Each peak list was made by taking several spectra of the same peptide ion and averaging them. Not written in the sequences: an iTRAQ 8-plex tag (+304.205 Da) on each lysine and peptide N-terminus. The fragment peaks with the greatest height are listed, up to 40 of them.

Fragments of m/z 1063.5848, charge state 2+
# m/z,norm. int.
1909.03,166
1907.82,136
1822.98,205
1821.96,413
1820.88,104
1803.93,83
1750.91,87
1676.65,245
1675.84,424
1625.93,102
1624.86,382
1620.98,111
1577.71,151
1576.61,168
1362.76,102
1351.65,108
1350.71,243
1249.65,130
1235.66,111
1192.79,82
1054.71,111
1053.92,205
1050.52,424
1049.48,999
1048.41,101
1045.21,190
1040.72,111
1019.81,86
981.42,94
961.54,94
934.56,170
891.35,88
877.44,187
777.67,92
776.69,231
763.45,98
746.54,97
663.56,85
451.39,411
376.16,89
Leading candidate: ALQEMGN(+0.98)GEDLLVK, probability 99%
PTMs: deamidation on N7
Molecular formula: C78[13C]14H156N22[15N]2O30S
Theoretical neutral mass: 2125.1550 Da
Matched intensity: 63%
Backbone bonds with an ion: 10 of 13
Matched peaks:
m/z 451.39: y(1)
m/z 663.56: y(3)
m/z 776.69: y(4)
m/z 891.35: y(5)
m/z 1192.79: y(8)
m/z 1249.65: y(9)
m/z 1750.91: y(13)
m/z 376.16: b(1)
m/z 746.54: b(4)
m/z 877.44: b(5)
m/z 934.56: b(6)
m/z 1049.48: b(7)
m/z 1235.66: b(9)
m/z 1350.71: b(10)
m/z 1576.61: b(12)
m/z 1675.84: b(13)
m/z 1362.76: y(10)-H2O
m/z 777.67: y(4) M+1
m/z 1050.52: b(7) M+1
m/z 1351.65: b(10) M+1
m/z 1577.71: b(12) M+1
m/z 1676.65: b(13) M+1

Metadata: Species of origin: Arabidopsis thaliana. Which fragmentation method? CID. The fragment scans are low resolution (about ±0.5 m/z).